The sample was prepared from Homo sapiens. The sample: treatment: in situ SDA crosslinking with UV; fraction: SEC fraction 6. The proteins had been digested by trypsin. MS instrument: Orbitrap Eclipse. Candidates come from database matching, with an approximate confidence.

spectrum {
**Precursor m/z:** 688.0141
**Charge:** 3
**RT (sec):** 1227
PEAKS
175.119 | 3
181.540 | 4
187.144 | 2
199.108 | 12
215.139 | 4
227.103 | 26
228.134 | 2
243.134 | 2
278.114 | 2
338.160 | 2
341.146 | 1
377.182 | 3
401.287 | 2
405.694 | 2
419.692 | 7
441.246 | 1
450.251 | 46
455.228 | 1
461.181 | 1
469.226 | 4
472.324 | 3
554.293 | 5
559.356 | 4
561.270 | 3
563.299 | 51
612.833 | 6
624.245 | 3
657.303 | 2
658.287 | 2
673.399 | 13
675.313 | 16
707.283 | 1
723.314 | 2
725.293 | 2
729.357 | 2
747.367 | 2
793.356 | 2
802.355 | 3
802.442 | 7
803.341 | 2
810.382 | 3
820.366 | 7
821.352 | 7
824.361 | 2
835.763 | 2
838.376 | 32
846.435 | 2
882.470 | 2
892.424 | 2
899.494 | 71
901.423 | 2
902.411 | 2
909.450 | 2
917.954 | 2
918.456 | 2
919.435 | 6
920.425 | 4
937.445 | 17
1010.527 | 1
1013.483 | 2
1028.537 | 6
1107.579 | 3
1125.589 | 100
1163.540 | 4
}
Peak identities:
y1+ +R: 175.119
y3+ +LL: 401.287
y4+ +A: 472.324
y5+ +S: 559.356
y6+ +N: 673.399
y7+ +E: 802.442
y8+ +P: 899.494
y8++: 450.251
y9+ +E: 1028.537
y10+ +P: 1125.589
y10++: 563.299
y11++ +V: 612.833
b2+ +LT: 215.139
b5+ +SC(cam)V: 561.270
b6+ +N: 675.313
b7+ +Y: 838.376
b8+ +V: 937.445
b10+ +PE: 1163.540
y8-NH3+: 882.470
y8-H2O++: 441.246
y9-H2O+: 1010.527
y10-H2O+: 1107.579
y10-H2O++: 554.293
b6-H2O+: 657.303
b6-NH3+: 658.287
b7-H2O+: 820.366
b7-NH3+: 821.352
b8-H2O+: 919.435
b8-NH3+: 920.425
a2+: 187.144
a7+: 810.382
a8+: 909.450
internal PE-CO: 199.108
internal PE: 227.103
internal NY: 278.114
internal PEN: 341.146
internal VNY: 377.182
internal SC(cam)VN: 461.181
Top hit: LTSC(cam)VNYVPEPENSALLR
Probability: 99%
Competing matches: none
Calculated mass: 2061.0201 Da; Precursor mass error: +0.2 ppm; Explained intensity: 89%; Cleavages seen: 13 of 17; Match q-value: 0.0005; Protein: 26S proteasome non-ATPase regulatory subunit 2 (PSMD2, Q13200); Precursor neutral mass: 2061.020 Da; Cleavage: one end was not made by the enzyme; Order taken from the database: L1-T2, S3-V5